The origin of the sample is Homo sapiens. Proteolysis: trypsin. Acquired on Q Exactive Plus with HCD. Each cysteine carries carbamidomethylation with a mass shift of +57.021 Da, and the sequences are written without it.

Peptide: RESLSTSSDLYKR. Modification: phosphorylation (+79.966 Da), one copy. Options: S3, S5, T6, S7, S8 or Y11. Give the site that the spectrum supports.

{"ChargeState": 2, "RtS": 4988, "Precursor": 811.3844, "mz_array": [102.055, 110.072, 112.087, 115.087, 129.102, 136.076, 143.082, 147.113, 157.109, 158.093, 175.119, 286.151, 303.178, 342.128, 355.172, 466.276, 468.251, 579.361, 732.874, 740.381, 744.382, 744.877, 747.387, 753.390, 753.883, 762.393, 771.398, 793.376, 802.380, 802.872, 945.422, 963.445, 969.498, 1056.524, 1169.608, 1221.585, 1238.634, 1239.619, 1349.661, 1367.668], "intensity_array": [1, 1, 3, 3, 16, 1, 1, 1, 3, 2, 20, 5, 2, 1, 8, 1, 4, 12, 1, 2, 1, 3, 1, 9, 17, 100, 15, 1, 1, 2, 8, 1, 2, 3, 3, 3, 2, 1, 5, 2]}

The modification lies on S3, hence RES(ph)LSTSSDLYKR. Agreement with y9+ at 1056.524 and y10+ at 1169.608 is found for S3 but not for S5. A fit to y8+ at 969.498, y9+ at 1056.524 and y10+ at 1169.608 is obtained with S3 and not with T6. Compatible with y8+ at 969.498, y9+ at 1056.524 and y10+ at 1169.608: S3. Not compatible: S7.

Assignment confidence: firm, 99%
Assigned peaks: 102.055 E immonium, 112.087 R-NH3 immonium, 136.076 Y immonium, 157.109 y1-H2O+, 158.093 y1-NH3+, 175.119 y1+, 286.151 b2+, 355.172 b3-H3PO4+, 466.276 y3+, 468.251 b4-H3PO4+, 579.361 y4+, 762.393 prec-H3PO4++, 802.380 prec-H2O++, 802.872 prec-NH3++, 945.422 b9-H3PO4+, 969.498 y8+, 1056.524 y9+, 1169.608 y10+, 1238.634 y11-H3PO4+, 1349.661 b12-H3PO4+, 1367.668 y12-H3PO4+